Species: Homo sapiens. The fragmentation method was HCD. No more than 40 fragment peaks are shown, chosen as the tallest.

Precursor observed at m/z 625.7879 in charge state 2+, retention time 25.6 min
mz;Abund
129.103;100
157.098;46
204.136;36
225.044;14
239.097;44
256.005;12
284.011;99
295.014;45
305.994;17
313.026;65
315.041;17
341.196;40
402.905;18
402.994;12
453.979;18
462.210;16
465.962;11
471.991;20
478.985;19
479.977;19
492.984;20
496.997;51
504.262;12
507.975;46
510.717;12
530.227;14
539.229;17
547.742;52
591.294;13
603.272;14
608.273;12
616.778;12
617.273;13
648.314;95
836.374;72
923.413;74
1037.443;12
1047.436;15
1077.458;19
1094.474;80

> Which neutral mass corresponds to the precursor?
1249.561 Da [(m/z − 1.00728) × 2].

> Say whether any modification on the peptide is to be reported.
No, nothing to report.

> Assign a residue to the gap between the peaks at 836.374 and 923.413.
A residue mass of 87.032, that of serine (S), matches the observed gap of 87.039.

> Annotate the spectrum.
y2 +GK (204.136), y3 +H (341.196), y4 +Y (504.262), y5 +S (591.294), y6 +G (648.314), y8 +GM (836.374), y9 +S (923.413), y9²⁺ (462.210), y11 +GN (1094.474), y11²⁺ (547.742), b2 +GV (157.098), b11 (1047.436), y10-NH3²⁺ (510.717), y11-NH3 (1077.458), y11-NH3²⁺ (539.229), a2 (129.103), prec-H2O²⁺ (616.778), prec-NH3²⁺ (617.273)

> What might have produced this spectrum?
GVGNSGMGSYHGK
Assignment confidence: 99%

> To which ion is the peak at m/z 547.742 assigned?
You are looking at y11²⁺ at m/z 547.742, which corresponds to the last 11 residues (GNSGMGSYHGK), charge 2+.

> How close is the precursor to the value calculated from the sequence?
By calculation the m/z is 625.7828, which means an error of +8.2 ppm.

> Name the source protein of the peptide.
Aldehyde dehydrogenase, dimeric NADP-preferring (ALDH3A1, P30838), residues 404 to 416.

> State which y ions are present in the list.
y2, y3, y4, y5, y6, y8, y9 and y11.